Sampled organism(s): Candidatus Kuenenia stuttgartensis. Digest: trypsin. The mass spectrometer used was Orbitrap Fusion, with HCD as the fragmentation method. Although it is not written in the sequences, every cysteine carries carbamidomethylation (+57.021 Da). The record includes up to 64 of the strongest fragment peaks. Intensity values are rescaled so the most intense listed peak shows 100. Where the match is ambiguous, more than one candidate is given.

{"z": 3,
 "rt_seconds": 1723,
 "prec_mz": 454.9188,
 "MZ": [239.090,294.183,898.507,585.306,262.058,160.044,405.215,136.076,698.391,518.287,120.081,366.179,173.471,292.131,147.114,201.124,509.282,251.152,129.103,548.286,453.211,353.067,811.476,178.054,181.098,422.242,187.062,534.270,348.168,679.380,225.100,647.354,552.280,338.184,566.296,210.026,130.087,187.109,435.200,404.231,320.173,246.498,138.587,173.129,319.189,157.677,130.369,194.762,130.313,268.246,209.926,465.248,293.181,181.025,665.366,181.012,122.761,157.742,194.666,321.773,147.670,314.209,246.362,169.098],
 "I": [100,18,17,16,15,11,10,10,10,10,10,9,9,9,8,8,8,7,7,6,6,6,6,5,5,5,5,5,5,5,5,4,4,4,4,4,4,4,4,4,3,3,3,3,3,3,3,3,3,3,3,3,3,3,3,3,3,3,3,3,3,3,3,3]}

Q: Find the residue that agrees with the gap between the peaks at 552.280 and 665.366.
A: Peak-to-peak difference 113.086; matches leucine or isoleucine (L/I), residue mass 113.084.

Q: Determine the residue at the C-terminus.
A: K, that is, lysine.

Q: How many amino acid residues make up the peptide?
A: It has 11 residues.

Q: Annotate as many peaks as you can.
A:
y1 +K 147.114
y2 +F 294.183
y3 +Q 422.242
y4 +Y 585.306
y5 +I 698.391
y6 +I 811.476
y7 +S 898.507
y8^2 +H 518.287
b4 465.248
b5 +S 552.280
b6 +I 665.366
y1-H2O 129.103
y1-NH3 130.087
y3-H2O 404.231
y3-NH3 405.215
y8-H2O^2 509.282
b5-H2O 534.270
b6-H2O 647.354
a2 187.109
internal SII 314.209
internal LHS-H2O 320.173
internal LHS 338.184
internal DLH 366.179
internal DLHS 453.211
imm F 120.081
imm Y 136.076

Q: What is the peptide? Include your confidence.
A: VDLHSIIYQFK (secure, 99%)

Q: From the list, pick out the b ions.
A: b4, b5 and b6.

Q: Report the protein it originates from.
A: Ribonuclease R (rnr, A0A6G7GUV7, Kuenenia stuttgartiensis), residues 214 to 224; number of other genes with the same peptide: 1.

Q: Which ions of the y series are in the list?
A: y1, y2, y3, y4, y5, y6, y7 and y8.

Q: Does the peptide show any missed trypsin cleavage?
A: No missed sites.